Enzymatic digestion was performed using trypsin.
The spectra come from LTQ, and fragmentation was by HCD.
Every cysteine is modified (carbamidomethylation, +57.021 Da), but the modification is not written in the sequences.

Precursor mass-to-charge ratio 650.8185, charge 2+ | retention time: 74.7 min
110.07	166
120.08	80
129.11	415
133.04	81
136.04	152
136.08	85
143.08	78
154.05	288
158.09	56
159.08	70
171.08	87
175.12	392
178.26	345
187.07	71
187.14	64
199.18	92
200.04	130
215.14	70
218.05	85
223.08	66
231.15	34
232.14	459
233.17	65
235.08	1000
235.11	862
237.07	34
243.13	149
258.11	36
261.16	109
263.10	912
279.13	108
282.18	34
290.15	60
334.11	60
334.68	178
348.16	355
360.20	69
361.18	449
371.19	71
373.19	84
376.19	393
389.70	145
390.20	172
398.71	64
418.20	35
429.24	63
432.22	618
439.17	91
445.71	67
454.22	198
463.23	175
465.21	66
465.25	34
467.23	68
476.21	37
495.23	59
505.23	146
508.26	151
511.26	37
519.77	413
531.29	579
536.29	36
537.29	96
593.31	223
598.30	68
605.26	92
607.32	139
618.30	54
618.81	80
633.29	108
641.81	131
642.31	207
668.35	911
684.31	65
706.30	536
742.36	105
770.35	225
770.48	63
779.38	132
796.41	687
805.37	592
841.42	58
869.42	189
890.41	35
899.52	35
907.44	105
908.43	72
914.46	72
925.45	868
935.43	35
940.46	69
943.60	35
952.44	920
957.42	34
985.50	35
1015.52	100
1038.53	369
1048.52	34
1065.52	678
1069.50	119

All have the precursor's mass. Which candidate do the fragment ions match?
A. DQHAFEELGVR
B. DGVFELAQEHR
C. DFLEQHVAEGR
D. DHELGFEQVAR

Option C. b and y ions matched: 2 for A, 2 for B, 22 for C and 3 for D.

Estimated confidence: 99%
Fragment assignments: imm H = 110.07; imm F = 120.08; y_1-NH3 = 158.09; int. EG-CO = 159.08; y_1 = 175.12; int. EG = 187.07; int. LE-CO = 215.14; y_2 = 232.14; int. FL-CO = 233.17; a_2 = 235.11; int. LE = 243.13; int. EQ = 258.11; int. FL = 261.16; b_2 = 263.10; y_6++ = 334.68; y_3 = 361.18; int. LEQ = 371.19; b_3 = 376.19; y_7-H2O++ = 389.70; y_7-NH3++ = 390.20; y_7++ = 398.71; y_4 = 432.22; y_8-H2O++ = 454.22; y_8++ = 463.23; b_4 = 505.23; y_9-NH3++ = 511.26; y_9++ = 519.77; y_5 = 531.29; y_10++ = 593.31; b_5 = 633.29; precursor-H2O++ = 641.81; precursor-NH3++ = 642.31; y_6 = 668.35; a_6 = 742.36; b_6 = 770.35; y_7-NH3 = 779.38; y_7 = 796.41; a_7 = 841.42; b_7 = 869.42; y_8-H2O = 907.44; y_8-NH3 = 908.43; y_8 = 925.45; b_8 = 940.46; y_9 = 1038.53; b_9 = 1069.50